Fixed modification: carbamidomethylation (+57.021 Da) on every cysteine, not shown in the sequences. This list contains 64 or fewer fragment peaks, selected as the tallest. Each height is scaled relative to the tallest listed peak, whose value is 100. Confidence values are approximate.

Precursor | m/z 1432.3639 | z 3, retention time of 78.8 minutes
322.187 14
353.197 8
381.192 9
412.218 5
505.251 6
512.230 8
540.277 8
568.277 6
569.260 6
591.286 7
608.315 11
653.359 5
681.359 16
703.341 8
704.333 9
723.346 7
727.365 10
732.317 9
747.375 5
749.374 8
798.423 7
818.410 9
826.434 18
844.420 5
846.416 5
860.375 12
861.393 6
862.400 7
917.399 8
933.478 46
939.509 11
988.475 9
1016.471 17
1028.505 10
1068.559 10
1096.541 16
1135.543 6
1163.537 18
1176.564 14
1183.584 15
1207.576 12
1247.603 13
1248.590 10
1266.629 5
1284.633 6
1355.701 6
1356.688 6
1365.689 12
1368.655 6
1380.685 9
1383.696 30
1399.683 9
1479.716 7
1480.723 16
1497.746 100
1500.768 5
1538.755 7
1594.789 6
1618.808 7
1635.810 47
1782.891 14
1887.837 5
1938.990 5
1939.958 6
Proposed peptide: LHAPNGHVLEDTVNPPWMGYQGVFPGTGVQYPLDQNLPH, 99%
PTMs: none
Elemental formula: C196H284N52O56S
Monoisotopic mass: 4294.0694 Da
Precursor error: +0.1 ppm
Bond coverage: 21 of 38
From protein: Uncharacterized protein (DPMN_131114, A0A9D4H414)
Residues: 210-248
Taxon: Dreissena polymorpha
Order taken from the database: L1-A3, P4-H7, W17-Q21, G26-T27, G28-Q30, P32-L33, Q35-H39
Annotation:
- 608.315: y5
- 723.346: y6 +D
- 933.478: y8 +PL
- 1096.541: y9 +Y
- 1380.685: y12 +GVQ
- 1538.755: y14 +GT
- 1635.810: y15 +P
- 818.410: y15²⁺
- 1782.891: y16 +F
- 1938.990: y18 +GV
- 1399.683: y25²⁺
- 322.187: b3 +LHA
- 727.365: b7
- 826.434: b8 +V
- 939.509: b9 +L
- 1068.559: b10 +E
- 1183.584: b11 +D
- 1284.633: b12 +T
- 1383.696: b13 +V
- 1497.746: b14 +N
- 749.374: b14²⁺
- 1594.789: b15 +P
- 846.416: b16²⁺ +P
- 1207.576: b22²⁺
- 591.286: y5-NH3
- 1618.808: y15-NH3
- 1135.543: y21-NH3²⁺
- 1266.629: b12-H2O
- 1365.689: b13-H2O
- 1479.716: b14-H2O
- 1480.723: b14-NH3
- 1248.590: b23-NH3²⁺
- 1355.701: a13
- 381.192: int(PPW)
- 412.218: int(TVNP)
- 505.251: int(PNGHV)
- 512.230: int(PPWM)
- 540.277: int(PGTGVQ)
- 568.277: int(PLDQN)
- 681.359: int(PLDQNL)
- 732.317: int(PPWMGY)

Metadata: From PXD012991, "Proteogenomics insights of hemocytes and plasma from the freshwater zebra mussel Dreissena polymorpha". In terms of species, the sample is from Dreissena polymorpha. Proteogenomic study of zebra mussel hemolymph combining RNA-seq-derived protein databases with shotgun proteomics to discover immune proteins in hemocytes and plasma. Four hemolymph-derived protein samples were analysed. Digestion protease: trypsin. Spectra from Q Exactive.